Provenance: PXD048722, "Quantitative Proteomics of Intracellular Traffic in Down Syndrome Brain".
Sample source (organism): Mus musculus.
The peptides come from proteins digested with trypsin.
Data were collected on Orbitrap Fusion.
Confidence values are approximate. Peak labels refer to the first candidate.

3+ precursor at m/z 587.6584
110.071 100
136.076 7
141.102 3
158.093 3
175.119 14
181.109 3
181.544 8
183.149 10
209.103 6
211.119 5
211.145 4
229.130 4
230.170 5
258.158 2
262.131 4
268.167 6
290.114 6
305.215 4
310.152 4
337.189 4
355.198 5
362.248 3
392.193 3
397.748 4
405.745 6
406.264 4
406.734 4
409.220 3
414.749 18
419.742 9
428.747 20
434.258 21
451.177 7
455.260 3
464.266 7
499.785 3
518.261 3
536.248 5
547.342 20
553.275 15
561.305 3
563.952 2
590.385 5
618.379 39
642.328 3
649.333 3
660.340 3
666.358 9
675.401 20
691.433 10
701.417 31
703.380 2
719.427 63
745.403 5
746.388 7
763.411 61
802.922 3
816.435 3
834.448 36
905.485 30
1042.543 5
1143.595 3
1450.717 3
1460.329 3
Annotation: 110.07 is imm H | 136.08 is imm Y | 158.09 is y_1-NH3 | 175.12 is y_1 | 181.11 is int HA-CO | 183.15 is int PL-CO | 209.10 is int HA | 211.15 is int PL | 229.13 is y_2-NH3 | 268.17 is int PLG | 305.22 is intact tag | 310.15 is int ATH | 355.20 is int PLGS | 392.19 is y_3-NH3 | 406.26 is a_1 | 409.22 is y_3 | 419.74 is b_5-H2O++ | 428.75 is b_5++ | 434.26 is b_1 | 455.26 is b_6-H2O++ | 464.27 is b_6++ | 499.79 is b_7++ | 518.26 is int PLGSY | 536.25 is y_5-NH3 | 547.34 is b_2 | 553.28 is y_5 | 590.39 is a_3 | 618.38 is b_3 | 649.33 is y_6-NH3 | 666.36 is y_6 | 691.43 is a_4 | 701.42 is b_4-H2O | 719.43 is b_4 | 745.40 is y_7-H2O | 746.39 is y_7-NH3 | 763.41 is y_7 | 816.44 is y_8-H2O | 834.45 is y_8 | 905.49 is y_9 | 1042.54 is y_10 | 1143.60 is y_11
Rank 1: (tmtpro)-ELATHAAPLGSYAR - 99%
Molecular formula: C72[13C]7H126N20[15N]2O23; Error: -0.5 ppm; Intensity explained: 83%; From protein: Apical junction component 1 homolog (Ajm1, A2AJA9); Organism: Mus musculus